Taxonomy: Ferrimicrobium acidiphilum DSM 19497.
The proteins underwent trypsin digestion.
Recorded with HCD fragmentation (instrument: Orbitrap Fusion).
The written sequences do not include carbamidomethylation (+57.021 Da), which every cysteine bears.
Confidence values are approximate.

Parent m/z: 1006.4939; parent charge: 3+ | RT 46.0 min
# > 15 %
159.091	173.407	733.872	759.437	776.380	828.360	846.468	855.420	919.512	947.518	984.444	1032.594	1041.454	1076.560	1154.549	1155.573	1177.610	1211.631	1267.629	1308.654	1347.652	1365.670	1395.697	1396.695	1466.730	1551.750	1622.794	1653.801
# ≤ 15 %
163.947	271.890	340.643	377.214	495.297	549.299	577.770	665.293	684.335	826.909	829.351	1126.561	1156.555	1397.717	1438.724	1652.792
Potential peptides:
1. SYREEYGVGLLQAWGMTETSPIATTTR - 99%
Modified residues: none
Molecular formula: C132H205N35O44S
Calculated monoisotopic mass: 3016.4600 Da
Mass error: -0.1 ppm
Intensity explained: 77%
Cleavages seen: 16 of 26
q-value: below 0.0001
From protein: Long-chain-fatty-acid--CoA ligase (FEAC_00250, A0A0D8FY06)
Organism: Ferrimicrobium acidiphilum
Order not fixed by the main ion series: S1-E5, G7-V8, G9-L10, P21-I22, A23-T24, T25-R27
Peak labels:
- 377.21: y3+ +TTR
- 549.30: y5+ +AT
- 759.44: y7+ +PI
- 846.47: y8+ +S
- 947.52: y9+ +T
- 1076.56: y10+ +E
- 1177.61: y11+ +T
- 1308.65: y12+ +M
- 1365.67: y13+ +G
- 1551.75: y14+ +W
- 776.38: y14++
- 1622.79: y15+ +A
- 665.29: b5+
- 828.36: b6+ +Y
- 984.44: b8+ +GV
- 1154.55: b10+ +GL
- 1267.63: b11+ +L
- 1395.70: b12+ +Q
- 1466.73: b13+ +A
- 733.87: b13++
- 826.91: b14++ +W
- 855.42: b15++ +G
- 1347.65: y13-H2O+
- 1126.56: a10+
- 159.09: imm(W)
- 1396.70: b12+ isotope